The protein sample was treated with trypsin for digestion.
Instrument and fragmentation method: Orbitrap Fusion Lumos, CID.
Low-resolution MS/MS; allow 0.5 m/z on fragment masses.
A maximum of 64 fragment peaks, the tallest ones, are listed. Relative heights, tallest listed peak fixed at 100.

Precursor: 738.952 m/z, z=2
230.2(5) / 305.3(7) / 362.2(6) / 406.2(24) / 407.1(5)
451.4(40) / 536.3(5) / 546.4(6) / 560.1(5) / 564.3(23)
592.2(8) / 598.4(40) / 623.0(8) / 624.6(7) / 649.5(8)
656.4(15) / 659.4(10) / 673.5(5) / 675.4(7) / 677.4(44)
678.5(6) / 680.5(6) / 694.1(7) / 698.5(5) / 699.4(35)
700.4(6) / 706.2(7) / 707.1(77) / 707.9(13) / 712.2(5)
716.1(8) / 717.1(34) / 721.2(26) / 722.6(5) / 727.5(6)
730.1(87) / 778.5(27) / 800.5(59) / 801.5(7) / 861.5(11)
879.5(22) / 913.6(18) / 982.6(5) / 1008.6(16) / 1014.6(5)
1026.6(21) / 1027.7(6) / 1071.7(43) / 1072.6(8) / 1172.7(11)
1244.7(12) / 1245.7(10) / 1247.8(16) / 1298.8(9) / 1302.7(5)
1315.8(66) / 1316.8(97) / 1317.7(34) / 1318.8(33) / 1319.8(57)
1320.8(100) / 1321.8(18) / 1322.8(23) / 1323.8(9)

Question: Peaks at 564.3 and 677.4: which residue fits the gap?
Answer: Gap of 113.1 observed, consistent with residue mass 113.1 for leucine or isoleucine (L/I).

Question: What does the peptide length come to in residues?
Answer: Number of residues: 8.

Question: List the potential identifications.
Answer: [TMTpro]-TGTITTFK[TMTpro] - confident

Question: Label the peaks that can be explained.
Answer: 406.2 (b1) | 407.1 (b1 M+1) | 451.4 (y1) | 546.4 (b3-H2O) | 564.3 (b3) | 598.4 (y2) | 649.5 (a4) | 659.4 (b4-H2O) | 677.4 (b4) | 678.5 (b4 M+1) | 699.4 (y3) | 700.4 (y3 M+1) | 730.1 (parent-H2O^2) | 778.5 (b5) | 800.5 (y4) | 801.5 (y4 M+1) | 861.5 (b6-H2O) | 879.5 (b6) | 913.6 (y5) | 1008.6 (b7-H2O) | 1014.6 (y6) | 1026.6 (b7) | 1027.7 (b7 M+1) | 1071.7 (y7) | 1072.6 (y7 M+1)

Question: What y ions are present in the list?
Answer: y1, y2, y3, y4, y5, y6 and y7.

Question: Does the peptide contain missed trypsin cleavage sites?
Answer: No site was missed.

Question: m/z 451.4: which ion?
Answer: That's y1 at m/z 451.4, in other words the last residue (K), charge 1+.